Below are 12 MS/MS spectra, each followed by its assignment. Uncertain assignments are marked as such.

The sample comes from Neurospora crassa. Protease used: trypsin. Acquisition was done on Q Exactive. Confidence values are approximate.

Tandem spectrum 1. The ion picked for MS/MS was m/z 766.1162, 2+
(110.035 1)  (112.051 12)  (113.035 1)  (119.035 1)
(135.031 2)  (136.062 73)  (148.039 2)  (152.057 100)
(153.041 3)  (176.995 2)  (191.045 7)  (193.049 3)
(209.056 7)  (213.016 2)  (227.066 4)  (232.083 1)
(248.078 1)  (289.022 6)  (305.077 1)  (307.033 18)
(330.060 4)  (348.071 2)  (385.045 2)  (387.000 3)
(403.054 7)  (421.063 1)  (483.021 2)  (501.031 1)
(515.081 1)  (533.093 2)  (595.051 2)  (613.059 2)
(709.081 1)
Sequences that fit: unknown

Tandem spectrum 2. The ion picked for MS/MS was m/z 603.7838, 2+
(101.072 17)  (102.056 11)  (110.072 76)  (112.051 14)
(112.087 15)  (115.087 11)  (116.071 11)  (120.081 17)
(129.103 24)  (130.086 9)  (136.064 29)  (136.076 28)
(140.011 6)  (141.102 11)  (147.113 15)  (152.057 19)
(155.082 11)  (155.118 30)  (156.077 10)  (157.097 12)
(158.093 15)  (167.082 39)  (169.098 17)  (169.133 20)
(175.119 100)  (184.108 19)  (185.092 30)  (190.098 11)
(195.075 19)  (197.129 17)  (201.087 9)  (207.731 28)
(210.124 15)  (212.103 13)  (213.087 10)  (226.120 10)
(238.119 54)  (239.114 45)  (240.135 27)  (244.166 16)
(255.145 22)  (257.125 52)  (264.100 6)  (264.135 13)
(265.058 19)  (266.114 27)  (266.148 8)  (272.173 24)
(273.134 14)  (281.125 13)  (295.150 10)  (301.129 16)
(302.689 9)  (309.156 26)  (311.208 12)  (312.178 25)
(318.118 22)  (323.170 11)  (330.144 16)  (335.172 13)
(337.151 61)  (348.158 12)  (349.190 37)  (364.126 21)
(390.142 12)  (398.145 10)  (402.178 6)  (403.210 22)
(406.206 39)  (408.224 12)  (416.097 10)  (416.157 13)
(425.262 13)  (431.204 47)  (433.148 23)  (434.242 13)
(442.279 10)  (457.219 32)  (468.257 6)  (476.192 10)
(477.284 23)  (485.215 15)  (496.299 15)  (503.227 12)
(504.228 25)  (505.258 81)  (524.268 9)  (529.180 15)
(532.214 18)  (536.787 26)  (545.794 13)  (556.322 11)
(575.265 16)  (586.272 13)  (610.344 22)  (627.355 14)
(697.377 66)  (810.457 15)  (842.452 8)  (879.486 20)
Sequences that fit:
- QTS(ph)ISNAIHR	0.95
- QT(ph)SISNAIHR	0.05
Positional isomers that this scan does not fully resolve.
Explained intensity: 22%
Ions assigned (first sequence): 101.072: a1; 110.072: imm H; 112.087: imm R-NH3; 158.093: y1-NH3; 175.119: y1; 212.103: b2-H2O; 213.087: b2-NH3; 295.150: y2-NH3; 312.178: y2; 349.190: y6^2+; 425.262: y3; 496.299: y4; 610.344: y5; 697.377: y6; 810.457: y7; 879.486: y8-H3PO4

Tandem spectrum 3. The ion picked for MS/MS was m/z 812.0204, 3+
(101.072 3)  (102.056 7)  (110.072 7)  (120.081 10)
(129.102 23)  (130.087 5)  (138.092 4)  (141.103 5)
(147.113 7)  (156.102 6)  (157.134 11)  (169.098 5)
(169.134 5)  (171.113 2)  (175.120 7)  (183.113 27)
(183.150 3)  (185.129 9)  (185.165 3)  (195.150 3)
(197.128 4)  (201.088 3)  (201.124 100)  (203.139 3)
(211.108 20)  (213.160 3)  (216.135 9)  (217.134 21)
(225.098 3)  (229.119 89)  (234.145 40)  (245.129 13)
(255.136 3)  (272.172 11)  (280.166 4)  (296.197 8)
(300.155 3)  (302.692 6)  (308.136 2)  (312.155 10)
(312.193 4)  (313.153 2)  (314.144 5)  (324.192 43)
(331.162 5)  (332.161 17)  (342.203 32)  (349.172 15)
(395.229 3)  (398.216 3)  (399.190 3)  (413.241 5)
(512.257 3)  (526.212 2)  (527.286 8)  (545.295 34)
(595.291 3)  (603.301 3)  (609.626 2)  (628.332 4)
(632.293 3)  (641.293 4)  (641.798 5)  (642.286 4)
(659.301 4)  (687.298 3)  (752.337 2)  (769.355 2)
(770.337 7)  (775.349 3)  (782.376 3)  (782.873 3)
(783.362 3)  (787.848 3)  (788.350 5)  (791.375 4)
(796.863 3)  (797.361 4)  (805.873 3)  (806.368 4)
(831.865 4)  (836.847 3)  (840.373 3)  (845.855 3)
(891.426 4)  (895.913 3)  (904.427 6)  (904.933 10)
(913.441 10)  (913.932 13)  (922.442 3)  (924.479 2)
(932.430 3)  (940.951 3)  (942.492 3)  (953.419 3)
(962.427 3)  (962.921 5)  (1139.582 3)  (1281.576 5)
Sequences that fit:
- EVLAPFSMS(ph)HTNGRTT(ph)PVDSK	0.40
- EVLAPFSMSHT(ph)NGRTT(ph)PVDSK	0.25
- EVLAPFS(ph)MSHTNGRTT(ph)PVDSK	0.15
- EVLAPFSMSHTNGRT(ph)T(ph)PVDSK	0.10
Positional isomers that this scan does not fully resolve.
Ions assigned (first sequence): 102.056: a1; 110.072: imm H; 120.081: imm F; 129.102: y1-H2O; 130.087: y1-NH3; 141.103: AP-CO internal; 147.113: y1; 157.134: LA-CO internal; 169.098: AP internal; 169.134: PV-CO internal; 185.129: LA internal; 185.165: VL-CO internal; 197.128: PV internal; 201.124: a2; 211.108: b2-H2O; 213.160: VL internal; 216.135: y2-H2O; 217.134: PF-CO internal; 229.119: b2; 234.145: y2; 245.129: PF internal; 312.155: PVD internal; 324.192: b3-H2O; 331.162: y3-H2O; 332.161: PFS internal; 342.203: b3; 349.172: y3; 395.229: b4-H2O; 399.190: PVDS internal; 413.241: b4; 527.286: y5-H2O; 545.295: y5; 628.332: y6-H3PO4; 840.373: y15-H3PO4^2+; 962.427: y17-H3PO4^2+; 962.921: y17-H3PO4^2+ isotope

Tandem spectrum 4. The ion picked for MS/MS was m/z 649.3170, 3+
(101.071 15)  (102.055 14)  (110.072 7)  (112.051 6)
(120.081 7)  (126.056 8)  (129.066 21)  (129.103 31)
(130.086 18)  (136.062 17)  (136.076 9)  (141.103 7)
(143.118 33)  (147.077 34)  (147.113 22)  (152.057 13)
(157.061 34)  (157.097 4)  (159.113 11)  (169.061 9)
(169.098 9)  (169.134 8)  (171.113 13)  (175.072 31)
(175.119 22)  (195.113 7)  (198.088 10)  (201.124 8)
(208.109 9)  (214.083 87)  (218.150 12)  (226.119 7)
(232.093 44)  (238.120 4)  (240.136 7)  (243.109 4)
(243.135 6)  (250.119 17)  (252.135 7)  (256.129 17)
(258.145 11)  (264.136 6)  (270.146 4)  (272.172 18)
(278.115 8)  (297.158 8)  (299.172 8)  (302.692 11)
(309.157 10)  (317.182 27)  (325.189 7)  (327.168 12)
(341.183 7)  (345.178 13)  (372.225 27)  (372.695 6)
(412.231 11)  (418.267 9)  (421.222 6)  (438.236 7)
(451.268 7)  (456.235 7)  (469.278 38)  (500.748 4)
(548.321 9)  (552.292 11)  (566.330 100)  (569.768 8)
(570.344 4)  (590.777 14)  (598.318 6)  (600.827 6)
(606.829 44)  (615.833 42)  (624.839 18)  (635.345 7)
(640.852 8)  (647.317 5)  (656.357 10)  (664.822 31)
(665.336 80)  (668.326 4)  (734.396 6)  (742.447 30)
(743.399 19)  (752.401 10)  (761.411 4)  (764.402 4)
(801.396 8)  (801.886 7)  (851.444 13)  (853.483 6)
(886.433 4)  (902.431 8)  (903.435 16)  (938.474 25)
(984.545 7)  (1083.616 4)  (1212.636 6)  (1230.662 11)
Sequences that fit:
- SSGLSSVPASRPSS(ph)PPPGAK	0.85
- SSGLSSVPASRPS(ph)SPPPGAK	0.10
- SSGLSSVPAS(ph)RPSSPPPGAK	0.05
Positional isomers that this scan does not fully resolve.
Explained intensity: 53%
Ions assigned (first sequence): 101.071: GA-CO internal; 129.066: GA internal; 129.103: y1-H2O; 130.086: y1-NH3; 141.103: PA-CO internal; 143.118: GL-CO internal; 147.077: a2; 147.113: y1; 157.061: b2-H2O; 169.098: PA internal; 171.113: GL internal; 175.072: b2; 195.113: PP internal; 201.124: y2-NH3; 214.083: b3-H2O; 218.150: y2; 226.119: PGA internal; 232.093: b3; 238.120: PAS-H2O internal; 252.135: PPG internal; 256.129: PAS internal; 258.145: y3-NH3; 317.182: a4; 327.168: b4-H2O; 345.178: b4; 372.225: y4; 412.231: PASR internal; 469.278: y5; 566.330: y6; 615.833: y13-H3PO4^2+; 664.822: y13^2+; 752.401: y16-H3PO4^2+; 801.396: y16^2+; 1230.662: y13-H3PO4

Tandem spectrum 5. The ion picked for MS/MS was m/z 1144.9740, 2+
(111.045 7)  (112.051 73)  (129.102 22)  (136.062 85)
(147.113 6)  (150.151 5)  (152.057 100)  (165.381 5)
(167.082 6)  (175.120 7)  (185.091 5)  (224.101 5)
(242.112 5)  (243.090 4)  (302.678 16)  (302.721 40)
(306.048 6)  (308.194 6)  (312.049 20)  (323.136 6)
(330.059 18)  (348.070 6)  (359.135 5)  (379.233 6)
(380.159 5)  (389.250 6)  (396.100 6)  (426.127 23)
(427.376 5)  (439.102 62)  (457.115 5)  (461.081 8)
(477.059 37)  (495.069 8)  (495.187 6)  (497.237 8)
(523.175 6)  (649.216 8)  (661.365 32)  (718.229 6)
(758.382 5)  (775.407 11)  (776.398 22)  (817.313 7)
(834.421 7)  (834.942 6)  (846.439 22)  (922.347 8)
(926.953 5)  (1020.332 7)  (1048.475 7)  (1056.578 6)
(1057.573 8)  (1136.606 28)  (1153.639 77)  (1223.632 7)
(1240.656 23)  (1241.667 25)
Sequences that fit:
- DGS(ph)DS(ph)PSGSVSPPIANGTNNKK	0.25
- DGSDS(ph)PSGS(ph)VSPPIANGTNNKK	0.15
- DGSDS(ph)PS(ph)GSVSPPIANGTNNKK	0.15
- DGS(ph)DSPS(ph)GSVSPPIANGTNNKK	0.15
- another sequence or form	0.30
Positional isomers that this scan does not fully resolve.
Ions assigned (first sequence): 129.102: y1-H2O; 147.113: y1; 224.101: PSG-H2O internal; 242.112: PSG internal; 308.194: PPI internal; 379.233: PPIA internal; 389.250: y3; 661.365: y6; 758.382: y7-NH3; 775.407: y7; 846.439: y8; 1056.578: y10; 1057.573: y10 isotope; 1136.606: y11-NH3; 1153.639: y11; 1223.632: y12-NH3; 1240.656: y12; 1241.667: y12 isotope

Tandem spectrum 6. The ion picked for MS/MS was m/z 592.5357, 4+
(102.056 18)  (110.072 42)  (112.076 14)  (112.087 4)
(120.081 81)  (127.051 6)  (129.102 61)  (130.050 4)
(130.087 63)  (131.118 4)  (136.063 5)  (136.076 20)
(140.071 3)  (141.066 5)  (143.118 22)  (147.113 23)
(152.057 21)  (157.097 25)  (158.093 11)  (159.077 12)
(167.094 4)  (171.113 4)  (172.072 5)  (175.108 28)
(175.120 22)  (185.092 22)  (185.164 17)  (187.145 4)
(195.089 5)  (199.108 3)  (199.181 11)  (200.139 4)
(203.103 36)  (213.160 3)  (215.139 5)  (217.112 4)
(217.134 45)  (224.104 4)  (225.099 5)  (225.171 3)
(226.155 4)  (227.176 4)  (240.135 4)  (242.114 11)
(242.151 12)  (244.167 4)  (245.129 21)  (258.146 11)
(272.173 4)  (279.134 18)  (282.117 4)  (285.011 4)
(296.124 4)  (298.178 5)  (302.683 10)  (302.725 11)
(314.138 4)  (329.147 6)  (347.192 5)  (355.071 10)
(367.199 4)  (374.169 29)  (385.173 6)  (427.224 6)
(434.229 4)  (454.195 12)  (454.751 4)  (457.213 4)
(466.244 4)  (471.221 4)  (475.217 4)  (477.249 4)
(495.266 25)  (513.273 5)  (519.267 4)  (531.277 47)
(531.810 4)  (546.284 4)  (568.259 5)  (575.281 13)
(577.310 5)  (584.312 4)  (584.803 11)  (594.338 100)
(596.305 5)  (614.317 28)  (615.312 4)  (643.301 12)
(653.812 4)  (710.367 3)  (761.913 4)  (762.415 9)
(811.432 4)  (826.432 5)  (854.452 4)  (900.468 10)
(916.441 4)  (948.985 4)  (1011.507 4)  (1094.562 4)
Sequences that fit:
- TTGNPFETTLIGHSAKT(ph)PSAEK	0.90
- TTGNPFETTLIGHS(ph)AKTPSAEK	0.05
Positional isomers that this scan does not fully resolve.
Explained intensity: 46%
Ions assigned (first sequence): 102.056: imm E; 110.072: imm H; 120.081: imm F; 129.102: y1-H2O; 130.087: y1-NH3; 147.113: y1; 175.108: a2; 185.092: b2-H2O; 203.103: b2; 242.114: b3-H2O; 258.146: y2-H2O; 347.192: y3; 374.169: b4; 385.173: PSAE internal; 434.229: y4; 454.195: b5-NH3; 471.221: b5; 475.217: PFET internal; 513.273: y5-H2O; 519.267: y10-H3PO4^2+; 531.277: y5; 568.259: y10^2+; 614.317: y6-H3PO4; 761.913: y15-H3PO4^2+; 826.432: y16-H3PO4^2+; 900.468: y9-H3PO4; 1094.562: y11-H3PO4

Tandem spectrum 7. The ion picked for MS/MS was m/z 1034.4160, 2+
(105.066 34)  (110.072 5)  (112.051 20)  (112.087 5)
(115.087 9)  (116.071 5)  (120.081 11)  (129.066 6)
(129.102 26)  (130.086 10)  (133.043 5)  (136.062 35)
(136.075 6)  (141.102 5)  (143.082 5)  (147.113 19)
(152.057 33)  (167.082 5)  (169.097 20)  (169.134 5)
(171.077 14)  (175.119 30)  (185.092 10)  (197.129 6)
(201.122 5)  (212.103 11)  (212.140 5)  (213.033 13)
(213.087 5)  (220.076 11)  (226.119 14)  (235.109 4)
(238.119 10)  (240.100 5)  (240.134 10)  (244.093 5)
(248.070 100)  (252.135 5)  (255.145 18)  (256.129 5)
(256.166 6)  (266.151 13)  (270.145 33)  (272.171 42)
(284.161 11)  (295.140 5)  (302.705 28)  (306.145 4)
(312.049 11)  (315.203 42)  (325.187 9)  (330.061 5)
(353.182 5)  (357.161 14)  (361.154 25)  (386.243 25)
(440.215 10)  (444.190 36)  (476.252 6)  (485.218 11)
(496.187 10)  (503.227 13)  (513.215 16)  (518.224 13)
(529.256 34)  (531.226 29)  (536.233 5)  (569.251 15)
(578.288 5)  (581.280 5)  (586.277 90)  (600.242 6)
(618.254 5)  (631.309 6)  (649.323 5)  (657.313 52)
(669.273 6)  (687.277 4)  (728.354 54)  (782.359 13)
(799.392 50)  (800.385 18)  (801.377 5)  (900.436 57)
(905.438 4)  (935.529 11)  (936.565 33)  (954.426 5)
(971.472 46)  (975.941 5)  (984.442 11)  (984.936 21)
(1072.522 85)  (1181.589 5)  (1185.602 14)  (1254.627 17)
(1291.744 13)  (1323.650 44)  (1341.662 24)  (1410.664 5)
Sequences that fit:
- SC(cam)LT(ph)SSS(ph)ITATAAAGPC(cam)PR	0.55
- SC(cam)LTS(ph)SS(ph)ITATAAAGPC(cam)PR	0.35
Positional isomers that this scan does not fully resolve.
Ions assigned (first sequence): 112.087: imm R-NH3; 115.087: AA-CO internal; 129.066: AG internal; 133.043: imm C(cam); 143.082: AA internal; 175.119: y1; 220.076: a2; 226.119: AGP internal; 248.070: b2; 255.145: y2-NH3; 272.171: y2; 361.154: b3; 444.190: b4-H3PO4; 529.256: y4; 531.226: b5-H3PO4; 569.251: y5-NH3; 586.277: y5; 618.254: b6-H3PO4; 657.313: y6; 728.354: y7; 782.359: y8-NH3; 799.392: y8; 900.436: y9; 971.472: y10; 1072.522: y11; 1185.602: y12; 1254.627: y13-H3PO4; 1341.662: y14-H3PO4

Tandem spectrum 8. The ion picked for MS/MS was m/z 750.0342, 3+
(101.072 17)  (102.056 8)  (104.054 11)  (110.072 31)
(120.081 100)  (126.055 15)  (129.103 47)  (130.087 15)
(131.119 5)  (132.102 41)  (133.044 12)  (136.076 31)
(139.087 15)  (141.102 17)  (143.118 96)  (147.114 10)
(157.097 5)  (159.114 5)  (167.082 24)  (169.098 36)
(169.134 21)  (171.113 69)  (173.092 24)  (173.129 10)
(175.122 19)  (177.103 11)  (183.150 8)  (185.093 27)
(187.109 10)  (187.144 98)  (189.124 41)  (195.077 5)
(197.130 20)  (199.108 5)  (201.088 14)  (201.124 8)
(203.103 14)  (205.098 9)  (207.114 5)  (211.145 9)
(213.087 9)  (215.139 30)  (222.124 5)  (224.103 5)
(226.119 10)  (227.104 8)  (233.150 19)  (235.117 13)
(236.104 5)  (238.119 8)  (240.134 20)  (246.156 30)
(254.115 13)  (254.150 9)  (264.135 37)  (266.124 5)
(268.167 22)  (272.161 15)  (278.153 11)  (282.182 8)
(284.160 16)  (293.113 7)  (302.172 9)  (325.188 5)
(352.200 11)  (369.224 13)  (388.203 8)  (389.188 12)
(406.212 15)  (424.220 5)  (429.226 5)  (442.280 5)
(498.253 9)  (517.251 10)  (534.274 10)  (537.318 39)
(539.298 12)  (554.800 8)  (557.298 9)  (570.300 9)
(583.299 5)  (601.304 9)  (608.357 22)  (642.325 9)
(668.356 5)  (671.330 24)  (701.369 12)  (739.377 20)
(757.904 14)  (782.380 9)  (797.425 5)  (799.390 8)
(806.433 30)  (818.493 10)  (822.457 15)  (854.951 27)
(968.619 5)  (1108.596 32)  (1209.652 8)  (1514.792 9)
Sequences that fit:
- VATTS(ph)PPPHATPVLQHQQMK	0.80
- VATT(ph)SPPPHATPVLQHQQMK	0.15
Positional isomers that this scan does not fully resolve.
Ions assigned (first sequence): 101.072: imm Q; 104.054: imm M; 110.072: imm H; 129.103: y1-H2O; 130.087: y1-NH3; 143.118: a2; 147.114: y1; 171.113: b2; 254.150: b3-H2O; 272.161: b3; 278.153: y2; 388.203: y3-H2O; 389.188: y3-NH3; 406.212: y3; 429.226: PPPH internal; 517.251: y4-NH3; 534.274: y4; 554.800: y9^2+; 570.300: b12-H3PO4^2+; 671.330: y5; 757.904: y13^2+; 797.425: y14-H2O^2+; 799.390: y6; 806.433: y14^2+; 854.951: y15^2+; 1108.596: y9; 1209.652: y10; 1514.792: y13

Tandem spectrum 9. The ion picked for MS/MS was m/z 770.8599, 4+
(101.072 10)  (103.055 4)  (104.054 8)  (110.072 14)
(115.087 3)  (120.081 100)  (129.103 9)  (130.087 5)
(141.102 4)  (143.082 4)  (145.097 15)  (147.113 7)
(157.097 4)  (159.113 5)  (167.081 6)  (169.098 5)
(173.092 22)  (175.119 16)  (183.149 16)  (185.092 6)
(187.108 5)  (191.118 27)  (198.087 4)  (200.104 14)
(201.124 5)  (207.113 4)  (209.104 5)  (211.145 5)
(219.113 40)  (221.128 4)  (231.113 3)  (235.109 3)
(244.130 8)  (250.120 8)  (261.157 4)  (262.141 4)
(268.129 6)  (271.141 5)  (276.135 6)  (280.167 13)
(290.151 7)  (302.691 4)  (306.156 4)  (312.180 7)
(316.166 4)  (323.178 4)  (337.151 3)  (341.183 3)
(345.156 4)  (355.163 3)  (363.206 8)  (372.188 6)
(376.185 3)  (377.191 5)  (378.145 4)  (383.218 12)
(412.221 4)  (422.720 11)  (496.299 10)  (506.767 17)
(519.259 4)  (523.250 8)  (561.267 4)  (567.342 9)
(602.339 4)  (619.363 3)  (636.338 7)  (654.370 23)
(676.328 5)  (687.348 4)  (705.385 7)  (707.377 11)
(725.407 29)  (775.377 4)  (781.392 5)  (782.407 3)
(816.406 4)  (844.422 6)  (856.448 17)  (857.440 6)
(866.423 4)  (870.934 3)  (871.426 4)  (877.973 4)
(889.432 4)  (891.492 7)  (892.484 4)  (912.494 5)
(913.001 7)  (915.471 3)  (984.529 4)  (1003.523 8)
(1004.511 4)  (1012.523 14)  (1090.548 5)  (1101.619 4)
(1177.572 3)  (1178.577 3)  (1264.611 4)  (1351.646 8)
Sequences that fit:
- TAAQFSVS(ph)PSTFQSPISSSSFMASALAHR	0.45
- TAAQFSVSPSTFQS(ph)PISSSSFMASALAHR	0.30
- TAAQFS(ph)VSPSTFQSPISSSSFMASALAHR	0.10
- TAAQFSVSPS(ph)TFQSPISSSSFMASALAHR	0.05
Positional isomers that this scan does not fully resolve.
Ions assigned (first sequence): 101.072: imm Q; 104.054: imm M; 110.072: imm H; 115.087: AA-CO internal; 120.081: imm F; 143.082: AA internal; 145.097: a2; 157.097: PS-CO internal; 159.113: SV-CO internal; 167.081: PS-H2O internal; 169.098: SV-H2O internal; 173.092: b2; 175.119: y1; 183.149: PI-CO internal; 185.092: PS internal; 187.108: SV internal; 200.104: AQ internal; 201.124: IS internal; 207.113: FS-CO internal; 209.104: AH internal; 211.145: PI internal; 235.109: FS internal; 244.130: b3; 271.141: AAQ internal; 276.135: QF internal; 312.180: y2; 355.163: b4-NH3; 363.206: y7^2+; 372.188: b4; 383.218: y3; 496.299: y4; 519.259: b5; 561.267: PSTFQ internal; 567.342: y5; 654.370: y6; 676.328: y13^2+; 687.348: b7-H2O; 725.407: y7; 781.392: y15^2+; 816.406: y16-NH3^2+; 856.448: y8; 871.426: b9-H3PO4; 1003.523: y9; 1090.548: y10; 1177.572: y11; 1178.577: y11 isotope; 1264.611: y12; 1351.646: y13

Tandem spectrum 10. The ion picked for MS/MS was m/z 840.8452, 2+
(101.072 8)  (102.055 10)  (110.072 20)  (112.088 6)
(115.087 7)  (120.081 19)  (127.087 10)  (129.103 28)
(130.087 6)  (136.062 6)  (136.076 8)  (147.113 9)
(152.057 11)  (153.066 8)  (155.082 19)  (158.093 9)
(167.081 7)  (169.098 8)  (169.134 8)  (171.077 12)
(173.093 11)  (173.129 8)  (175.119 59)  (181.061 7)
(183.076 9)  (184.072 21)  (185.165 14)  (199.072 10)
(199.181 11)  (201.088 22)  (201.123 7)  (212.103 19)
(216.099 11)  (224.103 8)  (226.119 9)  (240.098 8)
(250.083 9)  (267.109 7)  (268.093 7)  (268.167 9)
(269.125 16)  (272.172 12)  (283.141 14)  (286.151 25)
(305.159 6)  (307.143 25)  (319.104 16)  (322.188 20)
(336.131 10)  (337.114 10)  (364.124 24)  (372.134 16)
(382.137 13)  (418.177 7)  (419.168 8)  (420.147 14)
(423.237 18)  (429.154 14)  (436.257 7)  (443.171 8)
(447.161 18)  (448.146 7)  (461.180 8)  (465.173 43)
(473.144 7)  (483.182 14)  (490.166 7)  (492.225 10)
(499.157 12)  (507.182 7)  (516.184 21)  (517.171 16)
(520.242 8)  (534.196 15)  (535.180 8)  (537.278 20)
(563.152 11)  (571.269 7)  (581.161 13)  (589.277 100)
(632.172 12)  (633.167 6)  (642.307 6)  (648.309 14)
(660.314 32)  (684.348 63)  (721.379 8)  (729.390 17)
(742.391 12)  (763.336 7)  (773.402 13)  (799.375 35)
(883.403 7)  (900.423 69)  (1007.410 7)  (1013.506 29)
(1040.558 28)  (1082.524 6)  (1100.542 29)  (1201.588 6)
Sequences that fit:
- (pyro)-QSS(ph)NTSLTDFNTFR	0.85
- (pyro)-QS(ph)SNTSLTDFNTFR	0.15
Positional isomers that this scan does not fully resolve.
Explained intensity: 33%
Ions assigned (first sequence): 101.072: imm Q; 112.088: imm R-NH3; 120.081: imm F; 158.093: y1-NH3; 171.077: a2; 175.119: y1; 181.061: b2-H2O; 199.072: b2; 268.093: b3-H3PO4; 305.159: y2-NH3; 322.188: y2; 382.137: b4-H3PO4; 423.237: y3; 483.182: b5-H3PO4; 537.278: y4; 563.152: b5-H2O; 581.161: b5; 684.348: y5; 799.375: y6; 883.403: y7-NH3; 900.423: y7; 1013.506: y8; 1082.524: y9-H2O; 1100.542: y9; 1201.588: y10

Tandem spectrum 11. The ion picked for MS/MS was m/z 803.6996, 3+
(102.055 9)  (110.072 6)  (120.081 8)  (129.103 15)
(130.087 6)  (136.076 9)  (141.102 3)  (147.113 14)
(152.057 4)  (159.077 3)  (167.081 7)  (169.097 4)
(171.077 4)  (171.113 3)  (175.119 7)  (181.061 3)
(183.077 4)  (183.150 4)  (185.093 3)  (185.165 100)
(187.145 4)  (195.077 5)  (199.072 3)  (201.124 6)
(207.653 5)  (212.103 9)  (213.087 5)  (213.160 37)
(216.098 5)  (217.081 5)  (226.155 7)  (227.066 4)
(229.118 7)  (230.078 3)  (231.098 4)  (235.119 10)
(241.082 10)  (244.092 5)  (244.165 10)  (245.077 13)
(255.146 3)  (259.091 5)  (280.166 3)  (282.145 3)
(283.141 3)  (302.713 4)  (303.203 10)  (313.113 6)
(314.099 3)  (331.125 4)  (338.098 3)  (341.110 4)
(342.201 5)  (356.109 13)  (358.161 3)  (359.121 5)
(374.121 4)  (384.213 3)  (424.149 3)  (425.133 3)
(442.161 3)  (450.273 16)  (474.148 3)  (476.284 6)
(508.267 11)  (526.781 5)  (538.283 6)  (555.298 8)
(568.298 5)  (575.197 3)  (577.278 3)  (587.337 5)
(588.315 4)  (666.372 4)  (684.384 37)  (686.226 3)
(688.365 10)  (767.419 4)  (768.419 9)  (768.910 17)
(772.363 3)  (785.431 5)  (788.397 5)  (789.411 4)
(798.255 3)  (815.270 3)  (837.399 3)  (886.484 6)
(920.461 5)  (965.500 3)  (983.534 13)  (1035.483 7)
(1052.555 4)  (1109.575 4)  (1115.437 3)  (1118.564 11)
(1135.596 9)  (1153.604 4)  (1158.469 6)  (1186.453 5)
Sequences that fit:
- LVEEDENDTITS(ph)PTTPHFGVK	0.98
Explained intensity: 59%
Ions assigned: 102.055: imm E; 110.072: imm H; 120.081: imm F; 129.103: y1-H2O; 130.087: y1-NH3; 147.113: y1; 185.165: a2; 199.072: DT-H2O internal; 201.124: VE-CO internal; 213.160: b2; 216.098: EN-CO internal; 217.081: DT internal; 227.066: ED-H2O internal; 229.118: VE internal; 230.078: ND internal; 231.098: EE-CO internal; 235.119: PH internal; 241.082: EE-H2O internal; 244.092: EN internal; 245.077: ED internal; 259.091: EE internal; 303.203: y3; 313.113: NDT-H2O internal; 331.125: NDT internal; 341.110: DEN-H2O internal; 342.201: b3; 356.109: EED-H2O internal; 358.161: VEE internal; 359.121: DEN internal; 374.121: EED internal; 384.213: y7-H2O^2+; 450.273: y4; 474.148: DEND internal; 526.781: y10-H3PO4^2+; 587.337: y5; 684.384: y6; 767.419: y7-H2O; 785.431: y7; 886.484: y8; 983.534: y9; 1052.555: y10-H3PO4; 1153.604: y11-H3PO4

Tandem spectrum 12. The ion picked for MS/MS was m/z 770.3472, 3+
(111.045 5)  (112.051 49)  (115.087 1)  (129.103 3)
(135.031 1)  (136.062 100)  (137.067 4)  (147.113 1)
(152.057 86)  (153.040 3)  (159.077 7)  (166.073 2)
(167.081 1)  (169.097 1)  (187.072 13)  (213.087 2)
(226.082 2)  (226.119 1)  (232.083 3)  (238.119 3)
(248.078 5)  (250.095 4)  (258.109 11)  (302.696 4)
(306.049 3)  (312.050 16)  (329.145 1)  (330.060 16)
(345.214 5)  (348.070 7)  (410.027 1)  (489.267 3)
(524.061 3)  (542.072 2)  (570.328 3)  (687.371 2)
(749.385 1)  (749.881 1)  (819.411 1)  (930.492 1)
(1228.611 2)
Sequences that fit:
- DAAASGTAS(ph)PATGESGEAKPQPTK	0.85
- another sequence or form	0.15
Explained intensity: 13%
Ions assigned: 129.103: y1-H2O; 147.113: y1; 159.077: a2; 187.072: b2; 258.109: b3; 329.145: b4; 345.214: y3; 570.328: y5; 749.385: y15^2+; 749.881: y15^2+ isotope; 819.411: y17-H3PO4^2+; 1228.611: y12